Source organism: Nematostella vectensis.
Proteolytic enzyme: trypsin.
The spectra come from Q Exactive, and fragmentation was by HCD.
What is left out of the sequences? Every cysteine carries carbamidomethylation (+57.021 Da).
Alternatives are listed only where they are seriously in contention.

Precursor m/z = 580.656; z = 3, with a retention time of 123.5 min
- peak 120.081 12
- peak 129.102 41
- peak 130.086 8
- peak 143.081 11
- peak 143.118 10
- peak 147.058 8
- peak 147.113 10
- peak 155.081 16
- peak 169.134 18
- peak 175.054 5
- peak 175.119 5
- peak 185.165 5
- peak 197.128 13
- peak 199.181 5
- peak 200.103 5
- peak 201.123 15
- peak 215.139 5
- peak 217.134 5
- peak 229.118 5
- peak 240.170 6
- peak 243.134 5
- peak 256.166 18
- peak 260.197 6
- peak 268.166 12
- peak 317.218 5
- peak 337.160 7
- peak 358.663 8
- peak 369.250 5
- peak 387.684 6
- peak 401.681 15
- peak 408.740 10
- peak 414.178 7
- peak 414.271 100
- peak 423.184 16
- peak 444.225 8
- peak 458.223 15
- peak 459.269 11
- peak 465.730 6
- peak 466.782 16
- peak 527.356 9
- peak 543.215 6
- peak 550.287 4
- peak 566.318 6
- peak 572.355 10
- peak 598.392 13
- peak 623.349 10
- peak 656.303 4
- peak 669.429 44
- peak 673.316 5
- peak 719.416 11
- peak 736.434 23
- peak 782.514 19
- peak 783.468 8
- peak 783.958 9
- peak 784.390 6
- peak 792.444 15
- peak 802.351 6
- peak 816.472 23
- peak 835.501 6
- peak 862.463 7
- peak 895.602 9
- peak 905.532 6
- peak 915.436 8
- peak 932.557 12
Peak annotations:
m/z 147.113: y1 +K
m/z 260.197: y2 +I
m/z 317.218: y3 +G
m/z 414.271: y4 +P
m/z 527.356: y5 +I
m/z 598.392: y6 +A
m/z 669.429: y7 +A
m/z 782.514: y8 +I
m/z 895.602: y9 +L
m/z 719.416: y13 2+
m/z 175.054: b1 +[+43.0058]-M
m/z 358.663: b5 2+
m/z 423.184: b6 2+ +E
m/z 129.102: y1-H2O
m/z 130.086: y1-NH3
m/z 414.178: b3-H2O
m/z 147.058: a1
m/z 143.081: int(AA)
m/z 155.081: int(PG)
m/z 215.139: int(EL-CO)
m/z 243.134: int(EL)
m/z 256.166: int(IAA)
m/z 268.166: int(IPG)
m/z 369.250: int(LIAA)
m/z 120.081: imm. F
Peptide: [+43.0058]-MKEFHELIAAIPGIK (80%)
Neutral mass: 1738.946 Da